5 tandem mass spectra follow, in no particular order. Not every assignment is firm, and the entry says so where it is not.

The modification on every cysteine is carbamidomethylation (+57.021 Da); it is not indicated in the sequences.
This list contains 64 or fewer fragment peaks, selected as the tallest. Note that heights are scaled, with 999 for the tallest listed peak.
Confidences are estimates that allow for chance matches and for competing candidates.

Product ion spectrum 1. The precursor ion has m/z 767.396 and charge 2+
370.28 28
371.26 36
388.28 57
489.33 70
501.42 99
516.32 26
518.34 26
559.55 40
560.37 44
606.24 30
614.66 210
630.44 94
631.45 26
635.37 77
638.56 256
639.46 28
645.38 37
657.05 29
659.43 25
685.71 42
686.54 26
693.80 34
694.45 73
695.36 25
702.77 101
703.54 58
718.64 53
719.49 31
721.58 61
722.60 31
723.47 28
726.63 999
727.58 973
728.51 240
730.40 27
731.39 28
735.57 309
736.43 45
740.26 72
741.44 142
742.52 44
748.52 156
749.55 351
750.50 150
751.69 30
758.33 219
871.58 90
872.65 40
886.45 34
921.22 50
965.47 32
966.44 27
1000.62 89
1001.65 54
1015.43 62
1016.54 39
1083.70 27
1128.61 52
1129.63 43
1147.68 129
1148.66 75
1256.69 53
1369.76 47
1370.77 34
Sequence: EEKM[Oxidation]ELQEIQLK 50% / EEKM[Oxidation]EIQEIQLK 50%
Precursor neutral mass: 1532.777 Da
Assigned peaks, taking the likeliest candidate:
  638.56 y10++
  741.44 y6-NH3
  1147.68 y9
  702.77 y11++
  501.42 y4
  630.44 y5
  871.58 y7
  1000.62 y8
  635.37 a5
  1148.66 y9 iso1
  1015.43 b8-H2O
  388.28 y3
  1001.65 y8 iso1
  1256.69 b10-H2O
  1128.61 b9-H2O
  1369.76 b11-H2O
  742.52 y6-NH3 iso1
  872.65 y7 iso1
  645.38 b5-H2O
  886.45 b7-H2O
  631.45 y5 iso1
  516.32 b4-H2O

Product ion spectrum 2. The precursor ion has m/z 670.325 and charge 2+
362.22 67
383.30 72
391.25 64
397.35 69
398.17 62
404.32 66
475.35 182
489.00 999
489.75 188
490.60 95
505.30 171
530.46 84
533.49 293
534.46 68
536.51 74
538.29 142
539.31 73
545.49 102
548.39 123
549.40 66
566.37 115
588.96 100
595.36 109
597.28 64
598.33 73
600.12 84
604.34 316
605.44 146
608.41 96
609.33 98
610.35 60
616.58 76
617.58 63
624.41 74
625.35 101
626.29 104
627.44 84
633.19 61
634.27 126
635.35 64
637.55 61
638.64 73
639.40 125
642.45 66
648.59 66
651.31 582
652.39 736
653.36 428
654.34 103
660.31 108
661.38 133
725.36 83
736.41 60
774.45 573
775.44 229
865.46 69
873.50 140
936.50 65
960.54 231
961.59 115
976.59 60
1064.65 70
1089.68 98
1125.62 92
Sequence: YSESVK[Acetyl]EAQEK 90%
Modifications: acetylation on K6 | Bond coverage: 9 of 10 | Protein match: Tropomyosin beta chain (TPM2, P07951) | Organism: Homo sapiens | Precursor neutral mass: 1338.635 Da
Assigned peaks:
  774.45 y6
  604.34 y5
  960.54 y8
  775.44 y6 iso1
  475.35 y4
  605.44 y5 iso1
  538.29 a5
  873.50 y7
  661.38 prec-H2O++
  566.37 b5
  961.59 y8 iso1
  545.49 y9++
  588.96 y10++
  1089.68 y9
  1064.65 b9
  865.46 b7
  362.22 b3-H2O
  404.32 y3
  936.50 b8
  736.41 b6

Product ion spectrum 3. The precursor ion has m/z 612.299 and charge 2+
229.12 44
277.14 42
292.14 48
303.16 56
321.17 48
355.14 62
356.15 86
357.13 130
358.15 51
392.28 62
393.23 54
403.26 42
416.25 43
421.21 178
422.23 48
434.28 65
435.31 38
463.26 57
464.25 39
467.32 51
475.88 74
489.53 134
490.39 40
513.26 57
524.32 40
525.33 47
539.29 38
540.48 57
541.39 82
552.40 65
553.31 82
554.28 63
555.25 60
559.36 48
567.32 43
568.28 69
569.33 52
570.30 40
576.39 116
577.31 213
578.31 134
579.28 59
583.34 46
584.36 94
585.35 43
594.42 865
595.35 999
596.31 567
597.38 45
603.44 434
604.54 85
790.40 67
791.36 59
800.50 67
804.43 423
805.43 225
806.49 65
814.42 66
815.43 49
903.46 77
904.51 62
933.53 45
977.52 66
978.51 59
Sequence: DLYANNVLSGGT 70% / other 30%
Precursor neutral mass: 1222.583 Da
Assigned peaks:
  603.44 prec-H2O++
  577.31 b5
  903.46 b8
  790.40 b7
  977.52 y10-H2O
  814.42 y9-H2O
  434.28 y5
  392.28 b3
  463.26 b4
  303.16 y4-H2O
  321.17 y4
  559.36 b5-H2O
  229.12 b2
  416.25 y5-H2O

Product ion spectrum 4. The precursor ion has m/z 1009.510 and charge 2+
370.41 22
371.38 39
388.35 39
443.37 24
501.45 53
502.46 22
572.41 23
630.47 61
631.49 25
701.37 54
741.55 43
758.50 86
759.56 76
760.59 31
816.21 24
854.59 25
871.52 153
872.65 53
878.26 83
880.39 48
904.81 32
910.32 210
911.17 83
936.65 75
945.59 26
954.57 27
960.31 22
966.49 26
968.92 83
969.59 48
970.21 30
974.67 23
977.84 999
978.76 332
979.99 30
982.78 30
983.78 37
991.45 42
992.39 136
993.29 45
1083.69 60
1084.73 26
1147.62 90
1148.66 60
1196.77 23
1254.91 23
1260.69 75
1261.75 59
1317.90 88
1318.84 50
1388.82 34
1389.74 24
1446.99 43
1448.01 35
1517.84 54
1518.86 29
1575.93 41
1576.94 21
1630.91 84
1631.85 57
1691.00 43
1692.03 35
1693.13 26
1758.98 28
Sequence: AQKDEEK[Acetyl]M[Oxidation]EIQEIQLK 90%
Modifications: acetylation on K7 and oxidation on M8 | Bond coverage: 11 of 15 | Protein match: Tropomyosin alpha-1 chain (TPM1, P09493) | Organism: Homo sapiens | Precursor neutral mass: 2017.005 Da
Assigned peaks:
  910.32 y14++
  871.52 b7
  1147.62 b9 or y9
  1317.90 y10
  758.50 y6
  1630.91 b13
  1260.69 b10
  630.47 y5
  1261.75 b10 iso1
  1631.85 b13 iso1
  1517.84 b12
  701.37 b6
  501.45 y4
  872.65 b7 iso1
  1318.84 y10 iso1
  741.55 y6-NH3
  1691.00 y13
  1446.99 y11
  1575.93 y12
  371.38 y3-NH3
  388.35 y3
  1448.01 y11 iso1
  1692.03 y13 iso1
  1388.82 b11
  982.78 y8-H2O
  1518.86 b12 iso1
  1758.98 b14
  631.49 y5 iso1
  1389.74 b11 iso1
  443.37 b4
  572.41 b5
  502.46 y4 iso1
  370.41 y3-H2O
  1576.94 y12 iso1

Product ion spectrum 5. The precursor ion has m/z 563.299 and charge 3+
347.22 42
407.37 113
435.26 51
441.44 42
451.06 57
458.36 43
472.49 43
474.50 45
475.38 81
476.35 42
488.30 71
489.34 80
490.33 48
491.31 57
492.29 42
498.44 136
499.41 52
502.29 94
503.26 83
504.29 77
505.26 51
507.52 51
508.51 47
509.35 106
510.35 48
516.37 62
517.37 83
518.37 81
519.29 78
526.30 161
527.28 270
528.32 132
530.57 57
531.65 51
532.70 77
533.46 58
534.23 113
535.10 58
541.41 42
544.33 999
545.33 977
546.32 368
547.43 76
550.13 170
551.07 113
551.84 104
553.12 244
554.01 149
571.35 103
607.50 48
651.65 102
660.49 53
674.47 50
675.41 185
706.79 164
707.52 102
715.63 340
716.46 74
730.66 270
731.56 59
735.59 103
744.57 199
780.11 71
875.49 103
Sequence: TVTNNLK[Acetyl]SLEAQAEK 70% / other 30%
Precursor neutral mass: 1686.875 Da
Assigned peaks:
  744.57 y13++
  675.41 y6
  706.79 b13++
  498.44 b9-H2O++
  407.37 b7++
  875.49 y8
  475.38 y4
  507.52 b9++
  607.50 b11++
  347.22 y3

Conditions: Taxonomy: Homo sapiens. Proteins were cut into peptides with trypsin. Fragmentation by CID. Expect fragment mass errors of up to 0.5 m/z.